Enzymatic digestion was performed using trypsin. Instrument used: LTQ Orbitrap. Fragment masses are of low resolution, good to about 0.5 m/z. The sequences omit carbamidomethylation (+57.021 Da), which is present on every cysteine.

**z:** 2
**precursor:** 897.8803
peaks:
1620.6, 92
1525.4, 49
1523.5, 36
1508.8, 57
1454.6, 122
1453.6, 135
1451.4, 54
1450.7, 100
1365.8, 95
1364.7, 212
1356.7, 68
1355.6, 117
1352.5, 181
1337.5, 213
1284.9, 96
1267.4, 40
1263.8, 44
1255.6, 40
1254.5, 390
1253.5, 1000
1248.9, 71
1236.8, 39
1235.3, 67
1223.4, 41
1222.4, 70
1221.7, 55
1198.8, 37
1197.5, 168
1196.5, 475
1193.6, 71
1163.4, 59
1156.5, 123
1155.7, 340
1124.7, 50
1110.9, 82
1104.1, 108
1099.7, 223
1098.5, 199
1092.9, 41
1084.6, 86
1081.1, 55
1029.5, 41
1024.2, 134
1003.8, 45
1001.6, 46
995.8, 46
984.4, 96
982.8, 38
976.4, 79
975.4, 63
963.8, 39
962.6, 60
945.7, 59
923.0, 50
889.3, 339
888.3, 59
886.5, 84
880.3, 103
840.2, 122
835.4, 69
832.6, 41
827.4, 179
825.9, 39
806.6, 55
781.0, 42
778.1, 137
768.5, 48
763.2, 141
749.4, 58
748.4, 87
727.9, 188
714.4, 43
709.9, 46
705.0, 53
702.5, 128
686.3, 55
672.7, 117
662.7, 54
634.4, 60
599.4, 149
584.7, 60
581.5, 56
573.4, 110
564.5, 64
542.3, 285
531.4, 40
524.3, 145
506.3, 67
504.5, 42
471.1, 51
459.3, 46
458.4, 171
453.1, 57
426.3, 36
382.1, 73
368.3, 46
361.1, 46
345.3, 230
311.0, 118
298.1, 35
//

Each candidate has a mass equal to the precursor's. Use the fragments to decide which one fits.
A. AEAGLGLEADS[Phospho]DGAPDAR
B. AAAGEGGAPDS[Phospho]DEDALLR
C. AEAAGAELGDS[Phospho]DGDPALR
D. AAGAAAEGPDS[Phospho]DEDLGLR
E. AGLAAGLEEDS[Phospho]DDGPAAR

Option D. b and y ions with a match: 5 for A, 2 for B, 4 for C, 17 for D and 2 for E.

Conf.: confident, 99%
Matched peaks:
- 1253.5: y11
- 1196.5: y10
- 1254.5: y11 13C
- 1155.7: y11-H3PO4
- 889.3: p-H2O(2+)
- 542.3: b7
- 345.3: y3
- 1099.7: y9
- 1337.5: b14
- 1098.5: y10-H3PO4
- 1352.5: b15-H3PO4
- 458.4: y4
- 1197.5: y10 13C
- 599.4: b8
- 524.3: b7-H2O
- 763.2: y14(2+)
- 778.1: y16-H3PO4(2+)
- 1453.6: y13
- 702.5: y6
- 1156.5: y11-H3PO4 13C
- 1454.6: y13 13C
- 1355.6: y13-H3PO4
- 573.4: y5
- 880.3: b11-H3PO4
- 1450.7: b15
- 984.4: y8
- 1620.6: b17
- 886.5: y8-H3PO4
- 1222.4: b13
- 1356.7: y13-H3PO4 13C
- 1001.6: y9-H3PO4
- 459.3: y4 13C
- 1223.4: b13 13C